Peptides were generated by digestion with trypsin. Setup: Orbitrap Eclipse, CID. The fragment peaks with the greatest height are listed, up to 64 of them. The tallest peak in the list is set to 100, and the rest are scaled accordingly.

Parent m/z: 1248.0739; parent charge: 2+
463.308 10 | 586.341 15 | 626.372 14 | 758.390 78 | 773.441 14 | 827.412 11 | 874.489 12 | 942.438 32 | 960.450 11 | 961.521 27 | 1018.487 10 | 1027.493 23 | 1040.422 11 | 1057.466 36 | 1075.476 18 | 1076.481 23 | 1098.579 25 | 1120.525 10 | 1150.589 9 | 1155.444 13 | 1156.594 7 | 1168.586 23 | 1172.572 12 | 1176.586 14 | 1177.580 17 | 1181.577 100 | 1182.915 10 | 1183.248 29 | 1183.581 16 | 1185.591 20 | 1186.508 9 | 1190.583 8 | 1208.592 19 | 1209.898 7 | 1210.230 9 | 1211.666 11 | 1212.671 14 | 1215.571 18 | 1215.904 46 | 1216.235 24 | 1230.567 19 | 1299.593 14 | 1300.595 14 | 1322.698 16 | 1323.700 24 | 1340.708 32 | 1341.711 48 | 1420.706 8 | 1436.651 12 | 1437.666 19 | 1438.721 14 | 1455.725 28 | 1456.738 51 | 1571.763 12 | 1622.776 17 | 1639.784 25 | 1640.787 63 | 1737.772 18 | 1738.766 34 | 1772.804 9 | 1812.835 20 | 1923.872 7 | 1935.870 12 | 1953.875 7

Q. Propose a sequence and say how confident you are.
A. [+229.1629]-DLQGDS[+79.9663]DDELHSTFYSK[+229.1629]
Certainty: firm, 99%
Close rivals: none in contention

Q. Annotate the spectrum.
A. y_2 463.31, b_3 586.34, y_3 626.37, b_5 758.39, y_4 773.44, b_6-H3PO4 827.41, y_5 874.49, b_7-H3PO4 942.44, y_6 961.52, b_7 1040.42, b_8-H3PO4 1057.47, y_7 1098.58, b_8 1155.44, b_9-H3PO4 1186.51, y_8 1211.67, y_8+i 1212.67, b_10-H3PO4 1299.59, b_10-H3PO4+i 1300.60, y_9-H2O 1322.70, y_9-H2O+i 1323.70, y_9 1340.71, y_9+i 1341.71, b_11-H3PO4 1436.65, b_11-H3PO4+i 1437.67, y_10-NH3 1438.72, y_10 1455.73, y_12-H3PO4 1639.78, y_12 1737.77, y_12+i 1738.77

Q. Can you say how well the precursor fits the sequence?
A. theoretical_mz=1248.0726; error=+1.0 ppm.

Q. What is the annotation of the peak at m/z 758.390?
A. The peak at m/z 758.390 is the ion b_5, which here means the first 5 residues (DLQGD), charge 1+.

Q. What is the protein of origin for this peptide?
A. Rhoptry-associated membrane antigen (PF3D7_0707300, C0H4M0), residues 412 to 428.

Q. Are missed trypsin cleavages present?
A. No missed cleavages.